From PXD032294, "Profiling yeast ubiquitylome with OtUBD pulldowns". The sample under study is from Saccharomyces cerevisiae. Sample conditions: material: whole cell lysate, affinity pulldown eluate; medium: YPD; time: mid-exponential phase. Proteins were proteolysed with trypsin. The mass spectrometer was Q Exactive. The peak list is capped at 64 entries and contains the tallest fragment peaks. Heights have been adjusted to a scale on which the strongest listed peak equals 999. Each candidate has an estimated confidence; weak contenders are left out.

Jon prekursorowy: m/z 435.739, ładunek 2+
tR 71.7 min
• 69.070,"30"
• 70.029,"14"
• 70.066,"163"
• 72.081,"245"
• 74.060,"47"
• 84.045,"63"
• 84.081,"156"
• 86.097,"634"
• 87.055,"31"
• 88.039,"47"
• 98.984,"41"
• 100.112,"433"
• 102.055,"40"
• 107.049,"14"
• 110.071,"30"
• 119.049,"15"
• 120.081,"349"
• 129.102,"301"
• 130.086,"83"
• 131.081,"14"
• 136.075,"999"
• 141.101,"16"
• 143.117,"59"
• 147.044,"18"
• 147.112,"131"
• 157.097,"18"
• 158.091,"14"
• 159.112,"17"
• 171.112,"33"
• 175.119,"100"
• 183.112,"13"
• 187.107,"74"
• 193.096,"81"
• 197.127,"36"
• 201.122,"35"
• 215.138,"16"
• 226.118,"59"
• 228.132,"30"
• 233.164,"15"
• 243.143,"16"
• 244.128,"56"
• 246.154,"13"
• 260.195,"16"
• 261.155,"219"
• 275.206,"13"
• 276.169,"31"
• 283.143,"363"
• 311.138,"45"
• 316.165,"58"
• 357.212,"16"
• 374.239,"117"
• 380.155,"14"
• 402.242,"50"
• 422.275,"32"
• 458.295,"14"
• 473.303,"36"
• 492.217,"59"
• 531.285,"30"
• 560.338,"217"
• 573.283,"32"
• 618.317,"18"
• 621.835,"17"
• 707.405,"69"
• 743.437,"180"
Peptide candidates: {"YFSVINK": 0.99}
Formula: C42H63N9O11
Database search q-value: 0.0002
Source protein: AP-3 complex subunit mu (APM3, P38153)
Species: Saccharomyces cerevisiae
Fragment assignments: {"72.081": "imm. V", "84.081": "imm. K-NH3", "86.097": "imm. L/I", "87.055": "imm. N", "120.081": "imm. F", "129.102": "y1-H2O", "130.086": "y1-NH3", "136.075": "imm. Y", "147.112": "y1", "159.112": "internal SV-CO", "187.107": "internal SV", "228.132": "internal IN", "243.143": "y2-H2O", "244.128": "y2-NH3", "261.155": "y2", "283.143": "a2", "311.138": "b2", "357.212": "y3-NH3", "374.239": "y3", "380.155": "b3-H2O", "473.303": "y4", "560.338": "y5", "707.405": "y6"}